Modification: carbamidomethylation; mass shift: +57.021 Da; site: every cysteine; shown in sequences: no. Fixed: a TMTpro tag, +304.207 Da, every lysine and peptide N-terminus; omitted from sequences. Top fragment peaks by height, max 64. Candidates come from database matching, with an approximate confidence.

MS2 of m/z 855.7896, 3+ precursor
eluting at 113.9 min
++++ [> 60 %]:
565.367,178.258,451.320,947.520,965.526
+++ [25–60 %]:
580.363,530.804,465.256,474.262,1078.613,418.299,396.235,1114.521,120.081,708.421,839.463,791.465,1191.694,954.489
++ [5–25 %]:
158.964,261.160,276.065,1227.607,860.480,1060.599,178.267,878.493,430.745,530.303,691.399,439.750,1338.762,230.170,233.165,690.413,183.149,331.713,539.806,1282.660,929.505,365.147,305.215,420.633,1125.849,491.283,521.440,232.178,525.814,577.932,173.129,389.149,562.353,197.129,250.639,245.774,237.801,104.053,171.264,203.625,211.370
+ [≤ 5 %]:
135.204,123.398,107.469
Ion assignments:
451.320: y1
580.363: y2
708.421: y3
839.463: y4
954.489: y5
1114.521: y6
1227.607: y7
418.299: b1
565.367: b2
791.465: b4
878.493: b5
965.526: b6
1078.613: b7
1191.694: b8
1338.762: b9
562.353: y2-H2O
690.413: y3-H2O
691.399: y3-NH3
860.480: b5-H2O
947.520: b6-H2O
1060.599: b7-H2O
233.165: internal LF-CO
261.160: internal LF
276.065: internal CD
389.149: internal LCD
104.053: immonium M
120.081: immonium F
305.215: cleaved tag
Candidate sequences:
1. IFPESSILFLCDMQEK: 0.99
Modifications: only the fixed ones; Molecular formula: C104[13C]14H187N21[15N]4O33S2; Error: -1.8 ppm; Organism: Mus musculus; Observed mass: 2564.347 Da; Residues whose order the peaks leave open: P3-E4

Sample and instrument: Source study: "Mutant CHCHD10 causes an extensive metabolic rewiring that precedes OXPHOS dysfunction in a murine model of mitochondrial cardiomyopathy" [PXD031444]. This sample is of Mus musculus origin. Sample details: material: heart. Enzymatic digestion was performed using trypsin. Instrument = Orbitrap Fusion Lumos; fragmentation = HCD.